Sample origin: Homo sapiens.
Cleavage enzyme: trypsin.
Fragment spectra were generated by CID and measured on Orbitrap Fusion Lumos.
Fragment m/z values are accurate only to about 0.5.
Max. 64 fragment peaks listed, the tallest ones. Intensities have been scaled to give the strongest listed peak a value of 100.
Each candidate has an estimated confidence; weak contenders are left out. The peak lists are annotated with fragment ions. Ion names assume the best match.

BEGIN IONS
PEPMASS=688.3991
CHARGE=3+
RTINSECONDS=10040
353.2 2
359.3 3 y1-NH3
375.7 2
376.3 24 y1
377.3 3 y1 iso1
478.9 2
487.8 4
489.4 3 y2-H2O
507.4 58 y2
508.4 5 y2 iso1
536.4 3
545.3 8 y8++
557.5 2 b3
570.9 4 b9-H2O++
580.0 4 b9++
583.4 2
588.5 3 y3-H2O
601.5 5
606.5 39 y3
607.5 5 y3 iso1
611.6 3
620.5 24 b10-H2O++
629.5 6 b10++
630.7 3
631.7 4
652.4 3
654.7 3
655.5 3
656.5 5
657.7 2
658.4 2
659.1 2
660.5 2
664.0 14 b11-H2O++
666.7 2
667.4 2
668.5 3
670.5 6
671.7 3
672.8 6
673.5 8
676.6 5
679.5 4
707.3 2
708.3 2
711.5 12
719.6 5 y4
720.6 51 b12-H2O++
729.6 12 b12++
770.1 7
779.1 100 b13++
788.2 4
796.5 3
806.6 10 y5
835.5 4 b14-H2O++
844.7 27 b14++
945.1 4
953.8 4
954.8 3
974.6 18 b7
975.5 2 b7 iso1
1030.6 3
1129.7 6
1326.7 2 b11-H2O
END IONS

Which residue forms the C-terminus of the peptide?
Residue: lysine (K).

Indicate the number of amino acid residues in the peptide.
15 amino acid residues.

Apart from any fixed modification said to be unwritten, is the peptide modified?
Yes, it has a TMT 6/10/11-plex tag on the N-terminus and a TMT 6/10/11-plex tag on K15.

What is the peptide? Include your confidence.
[TMT6plex]-LITSDNTPSVSLVMK[TMT6plex] (confidence 99%)

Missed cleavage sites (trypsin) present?
It has none.